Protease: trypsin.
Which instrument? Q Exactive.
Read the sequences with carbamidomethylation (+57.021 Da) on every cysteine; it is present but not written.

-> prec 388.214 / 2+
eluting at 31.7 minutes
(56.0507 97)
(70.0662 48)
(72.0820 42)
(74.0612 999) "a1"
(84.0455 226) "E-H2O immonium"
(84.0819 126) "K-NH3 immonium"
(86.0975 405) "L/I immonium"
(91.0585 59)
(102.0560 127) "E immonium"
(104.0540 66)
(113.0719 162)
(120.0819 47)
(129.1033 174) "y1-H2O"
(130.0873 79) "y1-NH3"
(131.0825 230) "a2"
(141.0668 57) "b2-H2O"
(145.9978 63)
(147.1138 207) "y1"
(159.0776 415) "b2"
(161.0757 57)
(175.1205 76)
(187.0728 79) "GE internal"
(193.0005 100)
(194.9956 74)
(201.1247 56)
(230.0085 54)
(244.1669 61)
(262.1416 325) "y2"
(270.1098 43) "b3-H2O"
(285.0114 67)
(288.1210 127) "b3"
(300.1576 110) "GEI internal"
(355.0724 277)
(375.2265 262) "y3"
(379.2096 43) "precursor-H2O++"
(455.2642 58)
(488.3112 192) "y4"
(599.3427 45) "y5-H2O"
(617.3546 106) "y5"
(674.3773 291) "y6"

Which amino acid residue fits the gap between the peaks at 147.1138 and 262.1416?
Measured gap 115.0278 versus residue mass 115.0269: a match to aspartate (D).

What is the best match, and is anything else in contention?
TGEILDK 0.99

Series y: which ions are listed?
y1, y2, y3, y4, y5 and y6.

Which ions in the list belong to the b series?
b2 and b3.